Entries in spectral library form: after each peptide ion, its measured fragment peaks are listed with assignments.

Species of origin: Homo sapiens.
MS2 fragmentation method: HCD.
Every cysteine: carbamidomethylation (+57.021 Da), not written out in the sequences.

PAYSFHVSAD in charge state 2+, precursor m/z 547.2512
  110.0713	48 (Imm-H)
  120.0807	34 (Imm-F)
  129.1021	13
  136.0755	25 (Imm-Y)
  141.1019	100 (a2)
  143.1174	13
  159.0761	35 (SA internal)
  169.0966	100 (b2)
  175.1185	26
  187.0708	13 (y2-H2O)
  187.1439	22
  201.1227	29
  205.0815	22 (y2)
  207.1118	54 (AY-CO internal)
  235.1074	28 (AY internal)
  352.1625	80 (b6(2+))
  372.1663	23 (SFH internal)
  401.6944	24 (b7(2+))
  436.2073	39 (b8-H2O(2+))
  445.2109	29 (b8(2+))
  454.9725	33
  464.9577	28
  519.2526	11
  528.2376	26 (y5)
  535.2291	12 (YSFH internal)
  578.2686	12
  632.3362	34
  634.2943	30
  675.3132	33 (y6)
  703.3209	58 (b6)
  705.3292	24
  707.8469	25
  721.3290	11
  761.3772	35
  762.3433	28 (y7)
  792.3690	28
  860.4435	44
  864.4459	28
  925.4021	55 (y8)
  996.4429	41 (y9)
P(correct): 0.99

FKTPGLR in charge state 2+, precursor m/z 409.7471
  120.0807	15 (Imm-F)
  129.1021	84
  136.0751	3
  175.1190	8 (y1)
  183.1119	3
  194.1139	1
  211.1063	2
  221.6408	3 (y4(2+))
  228.1334	1
  230.1488	2 (KT internal)
  231.1484	7
  258.1416	4
  259.1428	5 (b2-NH3)
  263.1591	1 (y5-H2O(2+))
  272.1657	1 (y5(2+))
  276.1699	35 (b2)
  290.1454	8
  315.1811	6
  327.2069	3 (y6-H2O(2+))
  333.1905	2
  336.2129	7 (y6(2+))
  345.2231	3 (y3)
  359.2057	3 (b3-H2O)
  364.9280	1
  377.2174	12 (b3)
  400.7411	19 (precursor-H2O(2+))
  405.1715	4
  425.2518	5 (y4-NH3)
  442.2759	81 (y4)
  499.2970	18
  520.2611	1
  525.3129	18 (y5-H2O)
  526.3066	5
  543.3237	100 (y5)
  563.7842	3
  591.2512	10
  615.3785	3
  671.4184	7 (y6)
  688.2645	6
  705.2907	7
P(correct): 0.98

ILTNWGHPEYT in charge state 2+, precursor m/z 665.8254
  136.0757	26 (Imm-Y)
  147.1131	7
  159.0913	7 (Imm-W)
  167.0925	6 (GH-CO internal)
  195.0875	8 (GH internal)
  199.1078	8 (PE-CO internal)
  199.1804	100 (a2)
  215.1387	6 (LT internal)
  216.0977	12 (TN internal)
  227.1023	31 (PE internal)
  227.1752	42 (b2)
  235.1183	6 (HP internal)
  283.1286	17 (y2)
  288.1188	7
  301.1291	6 (NW internal)
  375.1770	6
  381.1664	17 (WGH internal)
  390.1656	16 (PEY internal)
  402.1772	6 (TNW internal)
  421.1823	6 (GHPE internal)
  467.2155	9
  491.2137	6 (y4-H2O)
  495.2085	13 (NWGH internal)
  509.2233	37 (y4)
  568.2621	37
  574.2819	11
  578.2455	7
  596.2574	34
  628.2733	13 (y5-H2O)
  646.2809	8 (y5)
  681.3446	7
  703.3027	12 (y6)
  709.3410	11
  822.3531	9
  889.3846	10 (y7)
  957.4223	6
  985.4160	7 (y8-H2O)
  1003.4221	8 (y8)
  1104.4741	22 (y9)
  1217.5519	7 (y10)
P(correct): 0.99